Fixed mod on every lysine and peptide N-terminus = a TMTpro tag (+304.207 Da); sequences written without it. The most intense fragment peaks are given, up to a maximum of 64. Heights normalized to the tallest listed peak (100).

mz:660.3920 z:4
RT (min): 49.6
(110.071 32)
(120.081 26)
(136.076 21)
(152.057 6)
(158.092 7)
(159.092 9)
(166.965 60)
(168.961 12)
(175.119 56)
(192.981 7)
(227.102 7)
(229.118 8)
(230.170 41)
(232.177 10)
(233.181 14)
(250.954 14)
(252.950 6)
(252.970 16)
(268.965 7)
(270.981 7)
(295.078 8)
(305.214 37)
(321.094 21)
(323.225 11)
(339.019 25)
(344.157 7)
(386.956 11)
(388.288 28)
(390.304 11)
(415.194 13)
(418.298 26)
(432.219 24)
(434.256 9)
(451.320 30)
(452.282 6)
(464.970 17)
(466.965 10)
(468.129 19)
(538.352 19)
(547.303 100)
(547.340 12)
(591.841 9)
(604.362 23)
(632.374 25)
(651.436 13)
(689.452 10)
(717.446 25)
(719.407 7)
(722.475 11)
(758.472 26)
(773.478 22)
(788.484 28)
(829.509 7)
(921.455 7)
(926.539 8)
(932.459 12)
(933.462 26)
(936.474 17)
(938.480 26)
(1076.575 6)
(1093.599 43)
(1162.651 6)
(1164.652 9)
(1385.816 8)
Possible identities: {"IEGLAPKLDPEEMKR": "very high, 99%"}
Calculated mass: 2637.5345 Da; Precursor error: +1.6 ppm; Explained intensity: 37%; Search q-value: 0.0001; Protein match: Mitochondrial import receptor subunit TOM5 homolog (TOMM5, Q8N4H5); Residues: 4-18; Species: Homo sapiens; Observed mass: 2637.539 Da
Interpreted peaks: y1-NH3 158.09, y1 175.12, cleaved tag 305.21, a1 390.30, b1 418.30, y4(2+) 434.26, y6(2+) 547.30, b2 547.34, b3 604.36, a4 689.45, b4 717.45, int(PKLD) 758.47, b9(2+) 773.48, b5 788.48, y6-NH3 1076.58, y6 1093.60

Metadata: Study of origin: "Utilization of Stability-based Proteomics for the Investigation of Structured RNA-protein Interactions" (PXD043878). In terms of species, the sample is from Homo sapiens. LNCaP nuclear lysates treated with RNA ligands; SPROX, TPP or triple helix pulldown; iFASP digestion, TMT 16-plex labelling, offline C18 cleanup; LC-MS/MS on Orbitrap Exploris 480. Experimental condition: strain: LNCaP; material: nuclear lysate. Proteins were cut into peptides with trypsin. Instrument = Orbitrap Exploris 480; fragmentation = HCD.